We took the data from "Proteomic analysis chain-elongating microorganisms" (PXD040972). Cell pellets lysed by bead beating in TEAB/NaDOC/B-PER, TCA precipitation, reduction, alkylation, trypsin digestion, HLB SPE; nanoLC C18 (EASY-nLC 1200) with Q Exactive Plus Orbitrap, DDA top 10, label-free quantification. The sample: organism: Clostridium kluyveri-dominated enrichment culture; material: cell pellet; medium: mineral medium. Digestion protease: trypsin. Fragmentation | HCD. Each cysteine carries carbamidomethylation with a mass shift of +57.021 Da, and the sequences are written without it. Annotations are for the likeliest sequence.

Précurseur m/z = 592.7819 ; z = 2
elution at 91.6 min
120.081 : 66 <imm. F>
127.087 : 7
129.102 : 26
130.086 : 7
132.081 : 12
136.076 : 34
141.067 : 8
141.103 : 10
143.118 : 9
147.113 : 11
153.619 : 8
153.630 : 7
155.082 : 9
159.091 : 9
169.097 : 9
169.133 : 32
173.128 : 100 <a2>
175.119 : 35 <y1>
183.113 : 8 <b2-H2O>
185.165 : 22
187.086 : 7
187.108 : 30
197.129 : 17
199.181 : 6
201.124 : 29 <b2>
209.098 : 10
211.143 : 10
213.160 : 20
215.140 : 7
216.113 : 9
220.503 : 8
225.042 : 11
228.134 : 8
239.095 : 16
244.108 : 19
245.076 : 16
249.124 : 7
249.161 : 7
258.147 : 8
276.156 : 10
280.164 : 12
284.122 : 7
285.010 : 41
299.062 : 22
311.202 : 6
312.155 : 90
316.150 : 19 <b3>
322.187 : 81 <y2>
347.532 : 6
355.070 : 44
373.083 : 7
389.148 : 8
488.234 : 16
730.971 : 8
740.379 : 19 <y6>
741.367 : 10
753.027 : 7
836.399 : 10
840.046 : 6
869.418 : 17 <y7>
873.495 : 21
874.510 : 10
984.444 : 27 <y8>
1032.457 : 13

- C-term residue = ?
  That is arginine (R).

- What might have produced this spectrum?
  SLDEFGVN[Deamidated]FR - 98%

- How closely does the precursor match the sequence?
  Calculation gives m/z 592.7828, hence an error of -1.4 ppm.